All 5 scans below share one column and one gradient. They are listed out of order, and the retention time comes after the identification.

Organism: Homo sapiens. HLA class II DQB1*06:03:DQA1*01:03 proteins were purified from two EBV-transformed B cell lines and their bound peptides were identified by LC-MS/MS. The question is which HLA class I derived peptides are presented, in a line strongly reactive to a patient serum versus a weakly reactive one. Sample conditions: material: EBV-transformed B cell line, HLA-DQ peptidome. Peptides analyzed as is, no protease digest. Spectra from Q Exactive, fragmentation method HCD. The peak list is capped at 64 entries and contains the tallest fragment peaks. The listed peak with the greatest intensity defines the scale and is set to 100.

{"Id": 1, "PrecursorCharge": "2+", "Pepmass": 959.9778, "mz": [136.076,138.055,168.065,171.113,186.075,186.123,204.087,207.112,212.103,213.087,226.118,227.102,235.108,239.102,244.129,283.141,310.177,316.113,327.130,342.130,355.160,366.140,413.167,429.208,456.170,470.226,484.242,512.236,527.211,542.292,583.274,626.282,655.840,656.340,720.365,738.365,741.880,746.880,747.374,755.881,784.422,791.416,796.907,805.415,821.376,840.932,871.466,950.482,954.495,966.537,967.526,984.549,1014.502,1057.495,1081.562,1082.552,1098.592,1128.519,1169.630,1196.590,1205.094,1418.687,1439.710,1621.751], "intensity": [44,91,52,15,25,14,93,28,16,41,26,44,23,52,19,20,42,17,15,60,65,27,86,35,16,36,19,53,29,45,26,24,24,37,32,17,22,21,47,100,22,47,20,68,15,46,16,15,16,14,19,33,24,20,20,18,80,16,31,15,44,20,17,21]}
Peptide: NGKELNKSINPDEAVAYG
Assignment confidence: very high, 99%
Explained peaks: {"136.076": "imm Y", "239.102": "y2", "283.141": "b3-NH3", "316.113": "internal DEA", "327.130": "internal NPD", "342.130": "internal PDE", "413.167": "internal PDEA", "429.208": "b4", "456.170": "internal NPDE", "512.236": "internal PDEAV", "542.292": "b5", "583.274": "internal PDEAVA", "655.840": "b12++", "656.340": "b6", "720.365": "b13++", "746.880": "b14-H2O++", "747.374": "b14-NH3++", "755.881": "b14++", "784.422": "b7", "796.907": "b15-NH3++", "805.415": "b15++", "821.376": "y8", "840.932": "b16++", "871.466": "b8", "966.537": "b9-H2O", "967.526": "b9-NH3", "984.549": "b9", "1081.562": "b10-NH3", "1098.592": "b10", "1439.710": "b13"}
Retention time: 49.6 min

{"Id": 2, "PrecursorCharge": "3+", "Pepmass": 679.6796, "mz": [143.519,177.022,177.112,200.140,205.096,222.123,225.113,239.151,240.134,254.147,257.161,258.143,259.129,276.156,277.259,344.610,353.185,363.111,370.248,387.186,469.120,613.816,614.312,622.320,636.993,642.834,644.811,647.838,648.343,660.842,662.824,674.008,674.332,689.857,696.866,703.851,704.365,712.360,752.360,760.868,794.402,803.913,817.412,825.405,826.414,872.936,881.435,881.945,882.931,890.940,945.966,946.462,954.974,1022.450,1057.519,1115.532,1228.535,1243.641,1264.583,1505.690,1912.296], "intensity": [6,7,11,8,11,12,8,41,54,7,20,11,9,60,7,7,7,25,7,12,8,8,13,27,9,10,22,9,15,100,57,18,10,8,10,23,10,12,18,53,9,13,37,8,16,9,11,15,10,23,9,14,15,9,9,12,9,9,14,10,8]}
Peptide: KQLEDGRTLSDYNIQKE
Assignment confidence: very high, 99%
Explained peaks: {"177.112": "b3-NH3++", "239.151": "b2-H2O", "240.134": "b2-NH3", "257.161": "b2", "258.143": "y2-H2O", "259.129": "y2-NH3", "276.156": "y2", "370.248": "b3", "387.186": "y3-NH3", "613.816": "b11-NH3++", "614.312": "b5", "622.320": "b11++", "674.008": "precursor-NH3+++", "703.851": "b12++", "712.360": "y12++", "752.360": "b13-NH3++", "760.868": "b13++", "794.402": "y6", "817.412": "b14++", "825.405": "y14-H2O++", "872.936": "b15-NH3++", "881.435": "b15++", "881.945": "y15-H2O++", "890.940": "y15++", "945.966": "y16-H2O++", "946.462": "y16-NH3++", "954.974": "y16++", "1243.641": "b11"}
Retention time: 46.0 min

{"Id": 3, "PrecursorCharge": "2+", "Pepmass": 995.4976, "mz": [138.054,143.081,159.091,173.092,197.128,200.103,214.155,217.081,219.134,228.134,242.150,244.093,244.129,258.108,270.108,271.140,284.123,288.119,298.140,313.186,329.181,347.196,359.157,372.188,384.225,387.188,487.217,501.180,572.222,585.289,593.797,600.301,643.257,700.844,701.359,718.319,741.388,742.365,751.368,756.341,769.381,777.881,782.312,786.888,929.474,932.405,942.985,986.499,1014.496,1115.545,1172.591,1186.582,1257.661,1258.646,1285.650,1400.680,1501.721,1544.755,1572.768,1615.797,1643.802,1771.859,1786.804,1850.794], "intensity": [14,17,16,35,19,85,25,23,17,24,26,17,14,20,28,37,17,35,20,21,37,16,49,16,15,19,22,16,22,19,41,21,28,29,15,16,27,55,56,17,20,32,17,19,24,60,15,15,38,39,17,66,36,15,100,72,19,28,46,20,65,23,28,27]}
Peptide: LNEDLRSWTAVDTAAQIS
Assignment confidence: very high, 99%
Explained peaks: {"143.081": "internal AA", "159.091": "imm W", "173.092": "internal TA", "200.103": "internal AQ", "214.155": "internal QI-CO", "217.081": "internal DT", "219.134": "y2", "228.134": "b2", "242.150": "internal QI", "244.093": "internal NE", "244.129": "internal TAA", "270.108": "internal DTA-H2O", "271.140": "internal AAQ", "288.119": "internal DTA", "313.186": "internal AQI", "329.181": "a3", "347.196": "y3", "359.157": "internal DTAA", "372.188": "internal TAAQ", "384.225": "internal AAQI", "387.188": "internal TAVD", "585.289": "b5", "593.797": "b10++", "700.844": "b12++", "741.388": "b6", "742.365": "b13-H2O++", "751.368": "b13++", "777.881": "b14-H2O++", "786.888": "b14++", "942.985": "b17++", "986.499": "precursor-H2O++", "1014.496": "b8", "1115.545": "b9", "1186.582": "b10", "1257.661": "a11", "1285.650": "b11", "1400.680": "b12", "1501.721": "b13", "1572.768": "b14", "1615.797": "y15-H2O", "1643.802": "b15", "1771.859": "b16"}
Retention time: 72.6 min

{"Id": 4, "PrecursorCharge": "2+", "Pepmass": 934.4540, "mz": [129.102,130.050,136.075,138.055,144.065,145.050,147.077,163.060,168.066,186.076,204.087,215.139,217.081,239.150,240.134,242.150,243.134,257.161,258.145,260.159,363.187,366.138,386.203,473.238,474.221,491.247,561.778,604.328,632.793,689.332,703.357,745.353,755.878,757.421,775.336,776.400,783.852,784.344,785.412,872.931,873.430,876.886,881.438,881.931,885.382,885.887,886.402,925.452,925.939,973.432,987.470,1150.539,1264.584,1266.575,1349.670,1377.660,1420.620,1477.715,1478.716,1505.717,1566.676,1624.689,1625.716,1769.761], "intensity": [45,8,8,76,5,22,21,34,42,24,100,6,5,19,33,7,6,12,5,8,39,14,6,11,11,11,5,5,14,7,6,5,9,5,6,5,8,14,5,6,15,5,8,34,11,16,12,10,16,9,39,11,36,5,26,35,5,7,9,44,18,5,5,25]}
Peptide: LEDGRTLSDYNIQKES
Assignment confidence: very high, 99%
Explained peaks: {"136.075": "imm Y", "215.139": "a2", "217.081": "y2-H2O", "243.134": "b2", "363.187": "y3", "386.203": "internal QKE", "473.238": "y4-H2O", "474.221": "y4-NH3", "491.247": "y4", "604.328": "y5", "632.793": "b11++", "689.332": "b12++", "755.878": "y13++", "757.421": "a7", "785.412": "b7", "872.931": "b15-H2O++", "873.430": "b15-NH3++", "881.438": "y7", "881.931": "b15++", "925.452": "precursor-H2O++", "925.939": "precursor-NH3++", "987.470": "b9", "1150.539": "b10", "1264.584": "b11", "1349.670": "a12", "1377.660": "b12", "1505.717": "b13"}
Retention time: 47.6 min

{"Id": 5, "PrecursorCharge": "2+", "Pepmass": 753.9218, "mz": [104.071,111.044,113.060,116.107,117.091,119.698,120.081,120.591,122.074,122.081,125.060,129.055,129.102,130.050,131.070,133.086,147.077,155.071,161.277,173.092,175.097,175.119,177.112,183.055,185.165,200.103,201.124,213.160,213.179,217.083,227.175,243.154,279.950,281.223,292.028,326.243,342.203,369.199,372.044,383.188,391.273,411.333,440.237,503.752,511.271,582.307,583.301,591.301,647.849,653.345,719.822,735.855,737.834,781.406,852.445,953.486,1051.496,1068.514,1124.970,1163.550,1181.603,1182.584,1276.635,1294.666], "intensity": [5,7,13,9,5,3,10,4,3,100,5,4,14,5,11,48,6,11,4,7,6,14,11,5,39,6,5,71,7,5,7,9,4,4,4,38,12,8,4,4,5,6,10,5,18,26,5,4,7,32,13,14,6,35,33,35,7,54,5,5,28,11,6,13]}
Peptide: LVLLDTAQAAAAGHR
Assignment confidence: very high, 99%
Explained peaks: {"173.092": "internal TA", "175.119": "y1", "185.165": "a2", "200.103": "internal AQ", "213.160": "b2", "217.083": "internal DT", "227.175": "internal LL", "326.243": "b3", "342.203": "internal LLD", "369.199": "y3", "440.237": "y4", "511.271": "y5", "582.307": "y6", "591.301": "y12++", "647.849": "y13++", "653.345": "y7", "781.406": "y8", "852.445": "y9", "953.486": "y10", "1051.496": "y11-NH3", "1068.514": "y11", "1181.603": "y12", "1294.666": "y13"}
Retention time: 55.1 min